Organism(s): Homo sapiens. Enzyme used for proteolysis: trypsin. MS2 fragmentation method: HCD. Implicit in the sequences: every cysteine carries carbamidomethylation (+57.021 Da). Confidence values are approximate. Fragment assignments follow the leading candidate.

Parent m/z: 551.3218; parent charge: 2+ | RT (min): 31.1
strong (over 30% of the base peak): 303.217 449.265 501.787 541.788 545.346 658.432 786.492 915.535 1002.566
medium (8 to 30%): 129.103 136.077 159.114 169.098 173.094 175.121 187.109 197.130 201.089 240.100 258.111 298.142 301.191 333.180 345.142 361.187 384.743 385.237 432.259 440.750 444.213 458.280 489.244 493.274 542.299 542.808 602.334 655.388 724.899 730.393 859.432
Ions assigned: 175.121: y1, 303.217: y2, 432.259: y3, 545.346: y4, 658.432: y5, 786.492: y6, 915.535: y7, 1002.566: y8, 501.787: y8²⁺, 187.109: b2, 444.213: b4, 384.743: y6-H2O²⁺, 385.237: y6-NH3²⁺, 449.265: y7-H2O²⁺, 493.274: y8-NH3²⁺, 169.098: b2-H2O, 298.142: b3-H2O, 159.114: a2, 542.808: precursor-NH3²⁺, 258.111: int. Q[Deamidated]Q, 345.142: int. SQ[Deamidated]Q
Putative peptide: VSQ[Deamidated]QILEKR
Assignment confidence: almost certain
Modified residues: deamidation on Q3
Elemental formula: C47H84N14O16
Mass error: +9.1 ppm
Explained intensity: 68%
Bond coverage: 8 of 8
Stretches of unproven order: none